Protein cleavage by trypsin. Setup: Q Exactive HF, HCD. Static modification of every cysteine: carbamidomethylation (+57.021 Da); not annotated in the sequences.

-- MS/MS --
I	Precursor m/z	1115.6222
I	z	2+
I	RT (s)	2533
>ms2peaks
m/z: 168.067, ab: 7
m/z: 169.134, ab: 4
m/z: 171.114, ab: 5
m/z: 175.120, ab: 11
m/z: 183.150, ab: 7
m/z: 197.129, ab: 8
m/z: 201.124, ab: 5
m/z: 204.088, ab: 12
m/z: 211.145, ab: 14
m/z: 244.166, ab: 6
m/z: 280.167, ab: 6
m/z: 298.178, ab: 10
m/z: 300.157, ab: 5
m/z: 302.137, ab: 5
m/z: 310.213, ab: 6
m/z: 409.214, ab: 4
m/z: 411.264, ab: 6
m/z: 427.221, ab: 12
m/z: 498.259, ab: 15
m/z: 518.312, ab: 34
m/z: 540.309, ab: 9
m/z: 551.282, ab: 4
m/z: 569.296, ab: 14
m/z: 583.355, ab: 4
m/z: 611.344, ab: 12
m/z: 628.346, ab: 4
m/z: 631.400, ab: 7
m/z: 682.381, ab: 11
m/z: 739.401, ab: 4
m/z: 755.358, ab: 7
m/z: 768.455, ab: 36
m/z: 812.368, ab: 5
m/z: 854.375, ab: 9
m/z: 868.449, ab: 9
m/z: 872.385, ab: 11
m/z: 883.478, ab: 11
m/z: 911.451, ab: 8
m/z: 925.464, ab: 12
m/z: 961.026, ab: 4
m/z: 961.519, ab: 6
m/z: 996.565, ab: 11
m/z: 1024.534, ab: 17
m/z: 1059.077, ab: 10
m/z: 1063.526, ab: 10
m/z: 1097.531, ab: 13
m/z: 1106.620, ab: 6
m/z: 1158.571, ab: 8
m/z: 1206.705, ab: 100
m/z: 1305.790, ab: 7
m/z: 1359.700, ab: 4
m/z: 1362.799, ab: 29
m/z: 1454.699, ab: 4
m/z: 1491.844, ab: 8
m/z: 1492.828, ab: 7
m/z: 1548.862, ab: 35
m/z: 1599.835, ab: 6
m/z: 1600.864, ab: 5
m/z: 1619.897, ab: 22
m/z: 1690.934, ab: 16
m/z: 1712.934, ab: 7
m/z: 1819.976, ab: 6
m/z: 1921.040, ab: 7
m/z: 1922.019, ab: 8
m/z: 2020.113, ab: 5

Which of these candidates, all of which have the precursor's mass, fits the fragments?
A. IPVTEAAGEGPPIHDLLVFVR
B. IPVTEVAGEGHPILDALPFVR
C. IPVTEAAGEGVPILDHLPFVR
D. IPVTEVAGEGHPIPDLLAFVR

It's C: IPVTEAAGEGVPILDHLPFVR.

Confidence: very high
Annotated peaks: 175.120 y(1), 518.312 y(4), 631.400 y(5), 768.455 y(6), 883.478 y(7), 996.565 y(8), 1206.705 y(10), 1305.790 y(11), 1362.799 y(12), 1491.844 y(13), 1548.862 y(14), 1619.897 y(15), 1690.934 y(16), 1819.976 y(17), 1921.040 y(18), 961.026 y(18)++, 2020.113 y(19), 1059.077 y(20)++, 211.145 b(2), 310.213 b(3), 411.264 b(4), 540.309 b(5), 611.344 b(6), 682.381 b(7), 739.401 b(8), 868.449 b(9), 925.464 b(10), 1024.534 b(11), 1599.835 b(16), 1712.934 b(17), 183.150 a(2), 1106.620 p-H2O++, 169.134 PV-CO internal, 197.129 PV internal, 201.124 VT internal, 280.167 PVT-H2O internal, 298.178 PVT internal, 302.137 TEA internal, 427.221 PVTE internal, 498.259 PVTEA internal, 569.296 PVTEAA internal, 961.519 y(18)++ iso1